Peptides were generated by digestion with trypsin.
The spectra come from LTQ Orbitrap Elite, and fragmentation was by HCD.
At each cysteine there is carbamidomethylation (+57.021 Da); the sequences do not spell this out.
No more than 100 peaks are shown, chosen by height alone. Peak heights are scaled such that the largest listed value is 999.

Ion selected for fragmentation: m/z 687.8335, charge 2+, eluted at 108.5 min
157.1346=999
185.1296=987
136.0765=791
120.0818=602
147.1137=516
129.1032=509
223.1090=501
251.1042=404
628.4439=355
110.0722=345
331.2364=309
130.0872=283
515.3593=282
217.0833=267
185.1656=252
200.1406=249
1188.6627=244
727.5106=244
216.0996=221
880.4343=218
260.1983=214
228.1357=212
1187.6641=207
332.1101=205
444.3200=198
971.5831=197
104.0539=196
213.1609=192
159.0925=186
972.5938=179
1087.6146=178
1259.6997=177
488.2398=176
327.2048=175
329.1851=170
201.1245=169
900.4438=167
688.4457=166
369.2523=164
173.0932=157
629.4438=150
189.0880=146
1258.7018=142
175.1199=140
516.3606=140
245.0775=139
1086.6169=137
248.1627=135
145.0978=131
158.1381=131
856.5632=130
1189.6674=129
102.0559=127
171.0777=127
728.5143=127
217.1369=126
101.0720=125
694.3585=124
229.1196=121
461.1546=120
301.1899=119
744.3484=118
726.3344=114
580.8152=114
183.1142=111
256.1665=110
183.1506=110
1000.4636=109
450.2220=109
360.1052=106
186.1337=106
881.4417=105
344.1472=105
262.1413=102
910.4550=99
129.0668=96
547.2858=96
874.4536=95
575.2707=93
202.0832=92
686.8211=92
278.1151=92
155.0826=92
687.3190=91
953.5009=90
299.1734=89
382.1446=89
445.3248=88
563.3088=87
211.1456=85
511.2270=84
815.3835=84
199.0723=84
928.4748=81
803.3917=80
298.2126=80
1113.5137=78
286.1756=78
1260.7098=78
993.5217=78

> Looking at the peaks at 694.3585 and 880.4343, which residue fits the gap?
The match is tryptophan (W): gap 186.0758, residue mass 186.0793.

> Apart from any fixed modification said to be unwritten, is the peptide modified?
Nope.

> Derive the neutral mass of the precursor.
1373.652 Da, found by subtracting 1.00728 from the m/z and multiplying the difference by 2.

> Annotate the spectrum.
136.08 immonium Y
120.08 immonium F
147.11 y1
129.10 y1-H2O
223.11 a2
251.10 b2
130.09 y1-NH3
200.14 y2-H2O
880.43 y7
104.05 immonium M
159.09 immonium W
201.12 y2-NH3
101.07 immonium Q
694.36 y6
881.44 y7 M+1
547.29 y5
382.14 b3
993.52 y8

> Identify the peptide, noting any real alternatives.
SYMIWFNQSAK
Match confidence: confident, 99%
Probably co-isolated: IATDDEVLALAIK (2+), giving b2 185.13, y2 260.20, b3 286.18, y3 331.24, y4 444.32, y5 515.36, y6 628.44, y7 727.51, b7 744.35, y9 971.58, y10 1086.62, y11 1187.66, y12 1258.70